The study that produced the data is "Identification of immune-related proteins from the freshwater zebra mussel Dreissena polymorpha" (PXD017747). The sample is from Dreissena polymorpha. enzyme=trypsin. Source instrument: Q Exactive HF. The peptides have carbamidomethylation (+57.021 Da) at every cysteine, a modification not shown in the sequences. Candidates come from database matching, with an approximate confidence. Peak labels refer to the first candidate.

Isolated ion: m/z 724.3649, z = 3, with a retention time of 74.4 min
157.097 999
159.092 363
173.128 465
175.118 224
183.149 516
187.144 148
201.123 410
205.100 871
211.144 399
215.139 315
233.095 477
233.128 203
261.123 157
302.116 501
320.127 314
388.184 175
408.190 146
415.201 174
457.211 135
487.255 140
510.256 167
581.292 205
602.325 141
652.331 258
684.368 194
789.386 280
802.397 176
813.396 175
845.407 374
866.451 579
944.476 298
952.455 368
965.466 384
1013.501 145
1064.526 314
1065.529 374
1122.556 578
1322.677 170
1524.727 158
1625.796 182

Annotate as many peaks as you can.
510.256 y4 | 581.292 y5 +A | 652.331 y6 +A | 789.386 y7 +H | 952.455 y8 +Y | 1065.529 y9 +L | 1122.556 y10 +G | 1322.677 y12 +SI | 1524.727 y14 +SD | 1625.796 y15 +T | 813.396 y15²⁺ | 233.095 b2 +TM | 320.127 b3 +S | 302.116 b3-H2O | 415.201 b4-H2O | 205.100 a2 | 173.128 int SI-CO | 187.144 int IT-CO | 201.123 int SI | 215.139 int IT

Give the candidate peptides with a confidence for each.
TMSIITSDSIGLYHAAFTDK
Estimated confidence: 99%
Competing matches: none found

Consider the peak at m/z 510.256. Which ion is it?
Ion: y4. m/z: 510.256. Corresponds to the last 4 residues (FTDK), charge 1+.